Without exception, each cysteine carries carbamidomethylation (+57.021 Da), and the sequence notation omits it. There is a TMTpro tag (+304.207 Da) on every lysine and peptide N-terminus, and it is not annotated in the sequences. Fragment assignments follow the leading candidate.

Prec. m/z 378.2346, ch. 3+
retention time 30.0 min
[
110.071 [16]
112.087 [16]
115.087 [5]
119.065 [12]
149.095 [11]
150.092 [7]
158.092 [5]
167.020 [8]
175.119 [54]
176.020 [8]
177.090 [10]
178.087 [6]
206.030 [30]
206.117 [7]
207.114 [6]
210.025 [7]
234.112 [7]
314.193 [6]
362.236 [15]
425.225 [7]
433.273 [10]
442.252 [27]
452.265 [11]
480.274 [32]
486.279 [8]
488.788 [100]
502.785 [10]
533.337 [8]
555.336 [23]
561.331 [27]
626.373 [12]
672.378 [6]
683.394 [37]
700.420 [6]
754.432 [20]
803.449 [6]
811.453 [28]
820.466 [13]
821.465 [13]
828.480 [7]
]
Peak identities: 175.119: y1; 700.420: y6; 362.236: b1; 433.273: b2; 561.331: b4; 158.092: y1-NH3; 314.193: y2-NH3; 442.252: y3-NH3; 555.336: y4-NH3; 626.373: y5-NH3; 683.394: y6-NH3; 754.432: y7-NH3; 533.337: a4; 112.087: imm(R-NH3)
Proposed peptide: GAGALQRR
Confidence in the match: 99%
Modifications: only the fixed ones
Molecular formula: C41[13C]7H86N16[15N]2O13
Theoretical neutral mass: 1131.6797 Da
Taxon: Mus musculus

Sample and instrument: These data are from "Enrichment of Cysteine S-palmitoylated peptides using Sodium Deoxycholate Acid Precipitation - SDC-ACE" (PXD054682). The study's record names Acyrthosiphon pisum and Mus musculus. The sample: material: tissue membrane protein fraction (pooled TMT mix of six tissues); tmt channels: kidney, heart, brain, liver, brown adipose tissue, white adipose tissue (2 replicates each), tissue mixture; extract: SDC-ACE enriched de-palmitoylated peptides; method: TMTpro labelling, high pH RP fractionation, Orbitrap Exploris 480, HCD; fraction: high pH fraction 04. Proteins were digested with trypsin. Spectra were acquired by HCD fragmentation.